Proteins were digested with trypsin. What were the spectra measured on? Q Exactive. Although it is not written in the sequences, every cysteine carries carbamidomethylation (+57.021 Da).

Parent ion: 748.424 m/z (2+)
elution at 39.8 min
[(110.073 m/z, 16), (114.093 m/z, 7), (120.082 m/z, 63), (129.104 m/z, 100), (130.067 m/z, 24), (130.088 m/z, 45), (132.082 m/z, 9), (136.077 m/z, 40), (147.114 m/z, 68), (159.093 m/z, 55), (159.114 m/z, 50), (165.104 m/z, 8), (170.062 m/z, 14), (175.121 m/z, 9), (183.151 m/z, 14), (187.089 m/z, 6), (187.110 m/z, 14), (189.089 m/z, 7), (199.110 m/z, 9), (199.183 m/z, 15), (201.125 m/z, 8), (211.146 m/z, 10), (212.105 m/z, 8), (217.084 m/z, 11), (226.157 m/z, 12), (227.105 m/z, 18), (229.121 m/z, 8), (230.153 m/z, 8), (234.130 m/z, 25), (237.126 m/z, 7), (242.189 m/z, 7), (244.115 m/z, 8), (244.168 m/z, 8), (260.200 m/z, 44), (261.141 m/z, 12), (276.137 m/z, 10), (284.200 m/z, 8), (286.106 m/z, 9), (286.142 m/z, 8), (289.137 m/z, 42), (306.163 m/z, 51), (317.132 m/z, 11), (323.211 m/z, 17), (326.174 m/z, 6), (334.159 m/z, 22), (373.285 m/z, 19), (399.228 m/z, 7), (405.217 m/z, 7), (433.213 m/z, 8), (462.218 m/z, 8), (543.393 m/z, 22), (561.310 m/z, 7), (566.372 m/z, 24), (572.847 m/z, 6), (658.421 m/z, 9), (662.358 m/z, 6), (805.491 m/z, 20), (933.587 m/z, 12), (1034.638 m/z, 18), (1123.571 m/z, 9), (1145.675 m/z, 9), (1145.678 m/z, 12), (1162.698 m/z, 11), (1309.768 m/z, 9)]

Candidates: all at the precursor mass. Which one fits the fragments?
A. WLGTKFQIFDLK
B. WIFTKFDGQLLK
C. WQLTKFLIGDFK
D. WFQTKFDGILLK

WFQTKFDGILLK, option D. Matched b and y fragment ions: 4 for A, 5 for B, 2 for C and 13 for D.

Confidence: 90%
Labelled peaks:
- immonium F, 120.082
- y1-18, 129.104
- y1-17, 130.088
- y1, 147.114
- immonium W, 159.093
- int(TK), 230.153
- y2-18, 242.189
- y2, 260.200
- int(FQ), 276.137
- int(GIL), 284.200
- int(DGI), 286.142
- a2, 306.163
- b2, 334.159
- y3, 373.285
- int(DGIL), 399.228
- int(FDGI), 433.213
- b3, 462.218
- y5, 543.393
- y10-18(2+), 572.847
- y6, 658.421
- y7, 805.491
- y8, 933.587
- y9, 1034.638
- b9, 1123.571
- y10-17, 1145.675
- y10, 1162.698
- y11, 1309.768